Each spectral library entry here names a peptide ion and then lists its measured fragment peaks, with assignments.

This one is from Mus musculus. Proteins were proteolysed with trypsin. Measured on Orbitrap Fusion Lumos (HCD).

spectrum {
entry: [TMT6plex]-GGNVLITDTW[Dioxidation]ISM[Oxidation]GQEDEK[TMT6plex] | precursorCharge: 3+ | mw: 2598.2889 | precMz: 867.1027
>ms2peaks
[120.08,7]
[136.08,7]
[146.06,5]
[154.05,3]
[171.08,3]
[174.05,15]
[178.20,21]
[178.20,57]
[199.07,6] internal TD-H2O
[200.10,4]
[202.05,7]
[217.08,8] internal TD
[230.17,35] tag ion
[235.07,3] internal SM[Oxidation]
[286.14,3]
[300.12,7]
[320.12,5] internal TW[Dioxidation]
[335.71,5]
[373.12,7]
[376.28,44] y1
[392.25,6]
[430.22,4] y5-H2O^2
[430.26,4] a3
[442.77,8]
[447.31,4]
[458.26,21] b3
[463.31,4]
[477.32,4]
[487.31,6] y2-H2O
[505.32,36] y2
[529.33,21] a4
[557.32,69] b4
[620.35,26] y3
[642.41,11] a5
[669.41,5]
[670.41,100] b5
[716.49,5]
[731.38,8] y4-H2O
[749.39,24] y4
[755.50,8] a6
[782.49,3]
[783.49,74] b6
[834.93,9]
[860.42,8] y5-NH3
[877.44,5] y5
[884.54,16] b7
[916.46,4] y6-H2O
[917.44,4] y6-NH3
[934.47,46] y6
[999.57,40] b8
[1017.50,16] y7-CH4SO
[1081.50,7] y7
[1082.60,7] b9-H2O
[1086.52,7]
[1099.63,9]
[1100.62,10] b9
[1104.54,38] y8-CH4SO
[1117.64,16]
[1168.54,13] y8
[1217.62,8] y9-CH4SO
[1290.69,10] a10
[1300.68,5] b10-H2O
[1318.68,24] b10
[1431.76,4] b11
}
Posterior probability: 90%

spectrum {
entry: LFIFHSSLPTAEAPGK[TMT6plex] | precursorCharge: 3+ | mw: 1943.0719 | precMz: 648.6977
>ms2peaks
[120.08,7] imm(F)
[155.08,2] internal PG
[171.11,3] internal PT-CO
[173.09,3] internal TA
[178.20,11]
[181.10,8] internal PT-H2O
[199.11,4] internal PT
[201.09,5] internal AE
[225.10,2] internal HS
[230.17,14] tag ion
[233.16,12] a2
[252.13,4] internal PTA-H2O
[257.14,2] internal FH-CO
[261.16,9] b2
[265.68,34] y3^2
[270.14,2] internal PTA
[285.13,4] internal FH
[294.12,2]
[372.17,2] internal FHS
[373.22,2]
[374.24,4] b3
[376.28,21] y1
[398.22,3] internal IFH
[399.19,3] internal PTAE
[407.20,3]
[433.30,46] y2
[441.19,2]
[470.22,2] internal PTAEA
[485.25,2] internal IFHS
[490.32,2]
[529.35,3]
[530.35,100] y3
[554.27,5]
[572.28,4]
[601.39,12] y4
[630.38,5] a5
[637.35,2]
[658.37,8] b5
[660.42,2]
[667.36,4]
[679.36,4]
[685.37,5]
[701.34,2]
[719.35,2]
[727.39,2] b6-H2O
[730.43,4] y5
[745.40,7] b6
[750.44,2]
[778.43,3]
[796.41,5]
[801.47,2] y6
[804.44,2] a7
[814.42,16] b7-H2O
[832.43,13] b7
[865.46,4]
[895.47,2]
[899.51,3]
[909.50,2]
[917.52,5] a8
[927.51,22] b8-H2O
[945.52,20] b8
[1012.53,2]
[1083.55,2]
[1125.61,5] b10-H2O
}
Posterior probability: 99%

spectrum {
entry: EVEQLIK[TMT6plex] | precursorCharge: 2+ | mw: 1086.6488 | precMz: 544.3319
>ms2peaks
[147.08,4]
[156.10,2]
[178.20,2]
[178.21,4]
[183.11,22]
[196.14,2]
[197.13,3]
[199.18,2]
[201.12,36] a2
[211.11,14] b2-H2O
[212.10,2]
[214.16,3] internal QL-CO
[223.07,2]
[224.14,2]
[229.12,13] b2
[230.17,12] tag ion
[240.10,25] internal EQ-H2O
[241.08,4]
[242.15,2] internal QL
[243.13,2]
[258.11,18] internal EQ
[308.16,3]
[312.16,3]
[325.19,3]
[326.17,2]
[331.25,1]
[336.16,1]
[339.17,1] internal VEQ-H2O
[340.15,10] b3-H2O
[353.18,5] internal EQL-H2O
[354.17,2]
[356.75,6]
[357.18,6] internal VEQ
[358.16,4] b3
[359.25,2] y1-NH3
[371.19,4] internal EQL
[375.19,2]
[375.27,2]
[376.28,99] y1
[385.17,1]
[386.26,2]
[443.28,1]
[468.21,4] b4-H2O
[486.22,2] b4
[489.36,100] y2
[499.34,1]
[542.35,1]
[546.38,2]
[581.29,2] b5-H2O
[599.30,1] b5
[599.37,2]
[602.44,57] y3
[645.45,1]
[712.49,2] y4-H2O
[713.48,16] y4-NH3
[730.50,18] y4
[824.51,4]
[841.53,4] y5-H2O
[858.56,1]
[859.54,14] y5
[929.60,2]
[930.60,4]
[932.61,3]
[933.60,3]
}
Posterior probability: 98%

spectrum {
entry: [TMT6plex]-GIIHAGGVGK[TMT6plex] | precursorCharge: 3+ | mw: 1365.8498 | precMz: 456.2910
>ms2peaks
[158.09,1]
[175.12,3]
[176.16,1]
[178.20,2]
[178.21,2]
[181.11,2] internal HA-CO
[186.09,2] internal AGG
[188.16,1]
[199.18,2]
[209.10,3] internal HA
[229.17,1]
[230.17,20] tag ion
[242.15,2]
[253.09,2]
[257.16,1]
[275.17,1]
[287.19,9] b1
[299.16,1]
[303.72,3]
[311.72,2]
[315.26,2]
[325.71,18] b4^2
[331.21,5]
[343.25,1]
[345.20,7]
[361.23,4] b5^2
[372.28,18] a2
[376.28,11] y1
[389.74,5] b6^2
[399.29,3]
[400.28,56] b2
[400.75,4]
[401.00,3]
[416.27,4] y2-NH3
[418.25,5] b7^2
[433.30,33] y2
[444.27,11]
[453.79,1]
[460.25,6]
[463.31,2]
[469.37,1]
[472.33,1]
[473.33,2]
[485.37,15] a3
[489.36,3]
[513.36,100] b3
[529.36,2]
[532.37,6] y3
[534.35,2]
[557.35,9]
[569.38,2]
[570.38,4]
[589.39,9] y4
[597.31,6]
[622.42,2] a4
[646.41,32] y5
[650.42,4] b4
[656.42,2]
[702.34,1]
[712.34,3]
[717.45,19] y6
[753.45,4]
[756.46,3]
[771.44,6]
}
Posterior probability: 99%